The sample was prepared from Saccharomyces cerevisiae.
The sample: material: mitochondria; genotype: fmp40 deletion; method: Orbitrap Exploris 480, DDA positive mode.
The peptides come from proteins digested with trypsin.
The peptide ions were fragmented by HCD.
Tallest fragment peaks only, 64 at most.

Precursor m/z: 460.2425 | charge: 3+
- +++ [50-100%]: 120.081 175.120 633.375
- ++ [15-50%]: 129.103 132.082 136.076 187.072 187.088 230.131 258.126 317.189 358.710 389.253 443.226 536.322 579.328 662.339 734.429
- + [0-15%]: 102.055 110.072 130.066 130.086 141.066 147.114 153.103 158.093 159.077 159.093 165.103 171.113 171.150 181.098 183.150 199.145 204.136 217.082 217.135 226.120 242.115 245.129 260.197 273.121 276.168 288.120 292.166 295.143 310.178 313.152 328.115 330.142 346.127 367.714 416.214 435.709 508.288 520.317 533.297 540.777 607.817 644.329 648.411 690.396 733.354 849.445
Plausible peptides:
* FQEYYKPIYK - 0.90
Mods: none; Elemental formula: C69H95N13O17; Calculated monoisotopic mass: 1377.6969 Da; Precursor mass error: +6.4 ppm; Source protein: Phosphatidate cytidylyltransferase, mitochondrial (TAM41, P53230); Precursor neutral mass: 1377.706 Da; Order taken from the database: F1-Y5, P7-I8
Explained peaks: 120.081 [immonium F]; 129.103 [y1-H2O+]; 136.076 [immonium Y]; 258.126 [b2-H2O+]; 147.114 [y1+]; 520.317 [y4+]; 130.086 [y1-NH3+]; 310.178 [y2+]; 607.817 [y9-NH3++]; 102.055 [immonium E]; 292.166 [y2-H2O+]; 648.411 [y5+]
Probably mixed in: ADTPFITR (2+), giving 175.120 [y1+]; 187.072 [b2+]; 276.168 [y2+]; 288.120 [b3+]; 389.253 [y3+]; 536.322 [y4+]; 633.375 [y5+]; 849.445 [y7+]